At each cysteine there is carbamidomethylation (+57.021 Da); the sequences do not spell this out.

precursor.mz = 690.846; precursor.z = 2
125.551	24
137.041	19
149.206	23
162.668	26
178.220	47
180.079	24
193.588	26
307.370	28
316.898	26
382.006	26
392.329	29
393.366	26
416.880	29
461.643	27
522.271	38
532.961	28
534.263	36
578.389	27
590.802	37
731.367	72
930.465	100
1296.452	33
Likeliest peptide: AEIHAQPSDKER
Confidence in the match: highly likely, 90%
Theoretical neutral mass: 1379.6793 Da; Matched intensity: 38%; Bond coverage: 5 of 11; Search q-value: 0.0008; Residues the ladder does not order: A1-E2, P7-R12
Fragment matches: 930.465 -> y8, 731.367 -> y6, 522.271 -> b5, 590.802 -> y10++, 534.263 -> y9++

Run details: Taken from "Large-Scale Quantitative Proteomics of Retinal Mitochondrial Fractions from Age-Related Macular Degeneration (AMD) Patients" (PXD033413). Species: Homo sapiens. Sample details: material: retinal pigment epithelium, organelle-enriched fraction; clinical group: early AMD (Minnesota Grading System stage 2). Proteins were cut into peptides with trypsin. Instrument of acquisition: Orbitrap Fusion Lumos.